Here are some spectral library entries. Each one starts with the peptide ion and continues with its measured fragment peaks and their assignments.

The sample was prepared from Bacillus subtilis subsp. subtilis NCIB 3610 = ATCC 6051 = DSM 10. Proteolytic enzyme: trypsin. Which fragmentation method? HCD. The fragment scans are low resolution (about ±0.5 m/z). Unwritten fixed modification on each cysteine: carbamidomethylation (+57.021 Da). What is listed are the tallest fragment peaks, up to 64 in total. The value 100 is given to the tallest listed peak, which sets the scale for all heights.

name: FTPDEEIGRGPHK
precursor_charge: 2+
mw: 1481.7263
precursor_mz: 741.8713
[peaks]
213.15 : 18; 217.20 : 4; 221.09 : 38 "a2"; 222.03 : 6
235.09 : 4; 249.05 : 13 "b2"; 249.90 : 4; 266.18 : 4 "y2-H2O"
284.13 : 5 "y2"; 310.25 : 4; 314.15 : 5; 342.06 : 19
381.23 : 5 "y3"; 384.20 : 7; 420.27 : 4 "y4-H2O"; 425.02 : 4
438.30 : 14 "y4 or y8-H2O^2"; 443.12 : 5 "b4-H2O"; 448.19 : 5; 453.09 : 4
471.21 : 16; 502.84 : 9 "y9-H2O^2"; 505.30 : 4; 511.67 : 14 "y9^2"
523.27 : 10 "b9^2"; 530.74 : 18; 531.42 : 6; 540.32 : 5
544.82 : 10; 553.78 : 29; 560.04 : 4; 569.31 : 7 "y10^2"
572.49 : 5; 584.20 : 4; 594.15 : 5 "y5"; 609.02 : 29
611.15 : 5; 617.91 : 100 "y11^2"; 634.34 : 8 "y6-NH3"; 636.23 : 4
651.22 : 27 "y6"; 652.21 : 6 "y6 iso1"; 659.31 : 5; 668.40 : 13 "y12^2"
724.23 : 8; 733.10 : 11 "parent-H2O^2"; 747.18 : 5; 764.42 : 14 "y7"
765.31 : 8 "y7 iso1"; 797.22 : 5; 854.27 : 6; 875.21 : 4
876.34 : 5 "y8-NH3"; 893.43 : 14 "y8"; 894.47 : 8 "y8 iso1"; 1004.56 : 5 "y9-H2O"
1022.44 : 18 "y9"; 1023.59 : 5 "y9 iso1"; 1088.39 : 7; 1089.44 : 4
1106.47 : 10; 1107.48 : 3; 1137.61 : 12 "y10"; 1138.69 : 6 "y10 iso1"
//
Posterior probability: 99%